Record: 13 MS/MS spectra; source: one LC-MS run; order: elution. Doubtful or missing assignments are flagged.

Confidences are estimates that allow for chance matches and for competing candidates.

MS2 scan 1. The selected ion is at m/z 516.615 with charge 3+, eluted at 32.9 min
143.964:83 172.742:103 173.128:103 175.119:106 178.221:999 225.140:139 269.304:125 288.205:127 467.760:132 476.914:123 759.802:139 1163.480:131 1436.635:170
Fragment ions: {"175.12": "y1", "288.21": "y2", "467.76": "y8++"}
Peptide call: K(+114.04)KQDPPVTHDLR [uncertain, 60%] / KK(+114.04)QDPPVTHDLR [outside chance, 25%]
Localization is not certain.
Organism: Homo sapiens

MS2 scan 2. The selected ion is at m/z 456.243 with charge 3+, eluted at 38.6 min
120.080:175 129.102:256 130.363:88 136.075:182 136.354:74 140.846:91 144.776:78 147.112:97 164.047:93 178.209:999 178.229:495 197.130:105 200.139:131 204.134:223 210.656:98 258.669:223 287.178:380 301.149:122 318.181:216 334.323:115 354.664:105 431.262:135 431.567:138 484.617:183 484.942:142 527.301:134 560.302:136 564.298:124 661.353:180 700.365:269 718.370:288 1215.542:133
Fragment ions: {"147.11": "y1", "204.13": "y2", "318.18": "y3", "431.26": "y4", "560.30": "y5", "661.35": "y6", "718.37": "y7", "129.10": "y1-H2O", "301.15": "y3-NH3", "700.37": "y7-H2O", "120.08": "imm. F"}
Peptide call: KK(+114.04)FMGTELNGK [uncertain, 55%] / K(+114.04)KFMGTELNGK [uncertain, 45%]
Localization is not certain.
Organism: Homo sapiens

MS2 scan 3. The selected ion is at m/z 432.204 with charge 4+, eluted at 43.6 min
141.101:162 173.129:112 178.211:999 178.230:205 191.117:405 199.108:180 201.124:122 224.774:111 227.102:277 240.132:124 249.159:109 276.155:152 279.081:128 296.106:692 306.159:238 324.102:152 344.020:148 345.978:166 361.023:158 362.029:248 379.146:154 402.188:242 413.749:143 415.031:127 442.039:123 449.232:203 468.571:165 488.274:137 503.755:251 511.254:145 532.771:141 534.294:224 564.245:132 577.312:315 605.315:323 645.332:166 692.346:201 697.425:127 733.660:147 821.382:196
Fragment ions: {"306.16": "y2", "564.25": "y4", "692.35": "y5", "821.38": "y6", "324.10": "b2", "402.19": "y6-H2O++", "296.11": "a2"}
Peptide call: C(+57.02)YPEIK(+114.04)EKEEMR [probable, 85%]
Bond coverage: 5 of 11
Organism: Homo sapiens

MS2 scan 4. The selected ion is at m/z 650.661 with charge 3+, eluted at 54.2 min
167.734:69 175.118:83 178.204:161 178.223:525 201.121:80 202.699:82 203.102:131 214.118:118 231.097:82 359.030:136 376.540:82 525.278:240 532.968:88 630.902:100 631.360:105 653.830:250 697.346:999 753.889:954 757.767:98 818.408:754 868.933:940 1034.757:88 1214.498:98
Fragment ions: {"175.12": "y1", "525.28": "y7++", "653.83": "y10++", "697.35": "y11++", "753.89": "y12++", "818.41": "y13++", "868.93": "y14++", "214.12": "b3", "201.12": "int(VT)", "203.10": "int(TE-CO)", "231.10": "int(TE)"}
Peptide call: GGVTEISAADK(+114.04)AEEFRR [probable, 90%]
Bond coverage: 7 of 16
Organism: Homo sapiens

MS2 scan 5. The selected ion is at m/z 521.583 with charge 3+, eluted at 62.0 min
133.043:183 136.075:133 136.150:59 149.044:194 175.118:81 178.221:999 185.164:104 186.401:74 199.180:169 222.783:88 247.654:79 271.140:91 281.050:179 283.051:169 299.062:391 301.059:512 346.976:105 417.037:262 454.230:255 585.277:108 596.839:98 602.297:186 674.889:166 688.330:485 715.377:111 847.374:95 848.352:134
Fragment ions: {"454.23": "y4", "688.33": "y6", "602.30": "b4", "715.38": "b5", "133.04": "imm. C(cam)", "136.08": "imm. Y"}
Peptide call: MK(+114.04)VELC(+57.02)SFSGYK [probable, 90%]
Bond coverage: 4 of 11
Organism: Homo sapiens

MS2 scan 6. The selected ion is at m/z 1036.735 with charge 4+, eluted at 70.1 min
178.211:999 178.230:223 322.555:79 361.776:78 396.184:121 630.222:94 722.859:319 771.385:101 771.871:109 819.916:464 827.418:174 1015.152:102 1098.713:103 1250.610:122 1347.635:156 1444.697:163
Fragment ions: {"827.42": "y6", "1250.61": "y9", "1347.64": "y10", "1444.70": "y11", "722.86": "y11++", "771.39": "y12++", "819.92": "y13++", "396.18": "b5-H2O"}
Peptide call: AAEAAASAYYNPGNPHNVYMPTSQPPPPPYYPPEDK(+114.04)K [uncertain, 55%]

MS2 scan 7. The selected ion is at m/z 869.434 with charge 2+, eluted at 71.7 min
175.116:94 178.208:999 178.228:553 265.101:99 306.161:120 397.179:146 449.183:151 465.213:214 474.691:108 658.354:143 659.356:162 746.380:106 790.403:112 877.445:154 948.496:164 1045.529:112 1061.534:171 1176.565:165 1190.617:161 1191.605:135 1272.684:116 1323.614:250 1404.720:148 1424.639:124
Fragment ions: {"465.21": "y4", "877.45": "y8", "1190.62": "y10", "1404.72": "y12", "449.18": "b3", "306.16": "a2"}
Peptide call: FWDVK(+114.04)AGELIGTC(+57.02)K [probable, 90%]
Bond coverage: 5 of 13
Organism: Homo sapiens

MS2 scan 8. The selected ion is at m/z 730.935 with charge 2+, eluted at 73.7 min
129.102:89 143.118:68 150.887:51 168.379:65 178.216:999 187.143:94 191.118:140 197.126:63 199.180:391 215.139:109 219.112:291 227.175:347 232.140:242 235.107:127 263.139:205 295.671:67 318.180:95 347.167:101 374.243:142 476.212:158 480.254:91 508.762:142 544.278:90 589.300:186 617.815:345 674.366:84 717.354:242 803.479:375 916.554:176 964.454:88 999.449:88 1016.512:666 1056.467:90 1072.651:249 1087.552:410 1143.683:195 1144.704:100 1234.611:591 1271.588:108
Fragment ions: {"803.48": "y6", "916.55": "y7", "1072.65": "y9", "1143.68": "y10", "219.11": "b2", "318.18": "b3", "129.10": "y1-H2O", "191.12": "a2"}
Peptide call: AFVAGVLPFK(+114.04)VAK [probable, 85%]
Bond coverage: 5 of 12
Organism: Homo sapiens

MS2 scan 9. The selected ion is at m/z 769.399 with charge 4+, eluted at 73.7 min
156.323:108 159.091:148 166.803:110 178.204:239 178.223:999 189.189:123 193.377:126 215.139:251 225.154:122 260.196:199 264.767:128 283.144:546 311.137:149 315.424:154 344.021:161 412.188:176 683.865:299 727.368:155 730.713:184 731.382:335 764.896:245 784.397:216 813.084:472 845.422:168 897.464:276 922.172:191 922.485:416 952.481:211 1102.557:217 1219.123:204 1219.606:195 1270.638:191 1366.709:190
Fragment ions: {"1366.71": "y13", "683.87": "y13++", "1219.12": "y21++", "813.08": "y21+++", "311.14": "b2", "412.19": "b3", "283.14": "a2", "764.90": "parent-H2O++++"}
Peptide call: FYTLIPHDFGM(+15.99)K(+114.04)KPPLLNNADSVQAK [outside chance, 30%] / FYTLIPHDFGM(+15.99)KK(+114.04)PPLLNNADSVQAK [outside chance, 20%] / FYTLIPHDFGM(+15.99)KKPPLLNNADSVQAK(+114.04) [outside chance, 5%]
Localization is not certain.

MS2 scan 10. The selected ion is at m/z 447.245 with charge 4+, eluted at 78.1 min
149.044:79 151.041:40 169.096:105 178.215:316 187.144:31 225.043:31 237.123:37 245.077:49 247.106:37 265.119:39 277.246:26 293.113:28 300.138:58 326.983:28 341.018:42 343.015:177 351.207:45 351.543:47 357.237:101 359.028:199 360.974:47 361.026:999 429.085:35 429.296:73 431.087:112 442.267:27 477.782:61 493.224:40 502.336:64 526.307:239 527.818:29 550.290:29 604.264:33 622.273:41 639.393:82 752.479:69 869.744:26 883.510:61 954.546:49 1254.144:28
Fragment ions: {"502.34": "y3", "639.39": "y4", "752.48": "y5", "883.51": "y6", "442.27": "y6++", "954.55": "y7", "477.78": "y7++", "526.31": "y8++", "351.21": "y8+++", "265.12": "b2", "493.22": "b4", "622.27": "b5", "247.11": "b2-H2O", "604.26": "b5-H2O", "237.12": "a2", "300.14": "int(PAM)", "351.54": "y8+++ isotope"}
Peptide call: YTLDELPAMLHK(+114.04)LK [probable, 95%]
Bond coverage: 9 of 13
Organism: Homo sapiens

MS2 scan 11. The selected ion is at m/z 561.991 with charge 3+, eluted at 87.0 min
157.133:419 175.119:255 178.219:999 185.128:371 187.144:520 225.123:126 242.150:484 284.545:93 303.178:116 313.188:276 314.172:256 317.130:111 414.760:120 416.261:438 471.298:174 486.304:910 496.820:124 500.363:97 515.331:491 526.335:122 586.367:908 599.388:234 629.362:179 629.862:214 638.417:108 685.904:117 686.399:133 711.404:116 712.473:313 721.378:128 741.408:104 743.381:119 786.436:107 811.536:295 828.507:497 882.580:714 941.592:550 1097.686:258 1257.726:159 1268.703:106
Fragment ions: {"175.12": "y1", "303.18": "y2", "416.26": "y3", "515.33": "y4", "586.37": "y5", "828.51": "y6", "414.76": "y6++", "941.59": "y7", "471.30": "y7++", "1097.69": "y9", "1257.73": "y10", "629.36": "y10++", "685.90": "y11++", "185.13": "b2", "314.17": "b3", "743.38": "b7", "1268.70": "b11", "741.41": "y12-H2O++", "157.13": "a2", "242.15": "int(LQ)", "317.13": "int(C(+57.02)GV)", "526.34": "int(VLK(+114.04)A)", "629.86": "y10++ isotope", "686.40": "y11++ isotope"}
Peptide call: LAELC(+57.02)GVLK(+114.04)AVLQR [secure, 99%]
Bond coverage: 11 of 13
Organism: Homo sapiens

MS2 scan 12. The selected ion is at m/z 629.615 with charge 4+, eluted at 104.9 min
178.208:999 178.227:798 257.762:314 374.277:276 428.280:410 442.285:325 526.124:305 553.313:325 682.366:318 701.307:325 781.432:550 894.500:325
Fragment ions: {"553.31": "y5", "682.37": "y6", "781.43": "y7", "894.50": "y8"}
Peptide call: LSQTSPAGLK(+114.04)AVLQLLVEGALHR [uncertain, 60%]

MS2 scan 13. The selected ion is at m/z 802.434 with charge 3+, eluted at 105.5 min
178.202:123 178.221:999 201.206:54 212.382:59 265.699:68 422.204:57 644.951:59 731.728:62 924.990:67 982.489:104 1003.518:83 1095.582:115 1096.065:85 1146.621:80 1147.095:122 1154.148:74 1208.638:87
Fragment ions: {"982.49": "y8", "1095.58": "y9", "1208.64": "y10", "1096.07": "y18++", "1146.62": "y19++"}
Peptide call: ITTK(+114.04)NAFGLHLIDFMSEILK [probable, 90%]
Bond coverage: 5 of 19
Organism: Homo sapiens

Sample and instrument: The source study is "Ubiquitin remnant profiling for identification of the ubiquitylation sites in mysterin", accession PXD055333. Sample source (organism): Homo sapiens. The protein sample was treated with trypsin for digestion. Acquisition details: instrument Orbitrap Fusion Lumos, fragmentation HCD.